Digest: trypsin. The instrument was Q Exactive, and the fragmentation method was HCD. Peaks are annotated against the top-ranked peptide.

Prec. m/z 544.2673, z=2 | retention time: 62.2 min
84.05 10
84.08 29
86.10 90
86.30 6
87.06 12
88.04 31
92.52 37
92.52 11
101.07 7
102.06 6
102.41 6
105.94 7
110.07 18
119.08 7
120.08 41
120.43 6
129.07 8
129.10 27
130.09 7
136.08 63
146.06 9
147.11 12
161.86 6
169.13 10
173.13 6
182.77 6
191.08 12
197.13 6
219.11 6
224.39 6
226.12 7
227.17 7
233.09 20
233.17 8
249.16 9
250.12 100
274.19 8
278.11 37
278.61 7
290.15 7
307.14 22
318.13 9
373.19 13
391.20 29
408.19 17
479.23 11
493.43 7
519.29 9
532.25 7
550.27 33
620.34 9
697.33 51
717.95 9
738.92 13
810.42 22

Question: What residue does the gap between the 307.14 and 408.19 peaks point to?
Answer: They sit 101.05 apart, and that matches threonine (T) (residue mass 101.05).

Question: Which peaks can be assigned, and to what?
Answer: 147.11 (y1), 307.14 (y2), 408.19 (y3), 479.23 (y4), 550.27 (y5), 697.33 (y6), 810.42 (y7), 278.11 (b2), 391.20 (b3), 129.10 (y1-H2O), 130.09 (y1-NH3), 532.25 (y5-H2O), 373.19 (b3-H2O), 87.06 (a1), 250.12 (a2), 219.11 (FA internal), 290.15 (FAA internal), 84.08 (K-NH3 immonium), 86.10 (L/I immonium), 120.08 (F immonium), 136.08 (Y immonium)

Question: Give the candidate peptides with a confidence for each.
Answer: NYIFAATC[+57.0215]K 99%

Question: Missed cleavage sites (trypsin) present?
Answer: None were missed.

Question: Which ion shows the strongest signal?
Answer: You are looking at a2 at m/z 250.12, which corresponds to the first 2 residues (NY), charge 1+, minus CO.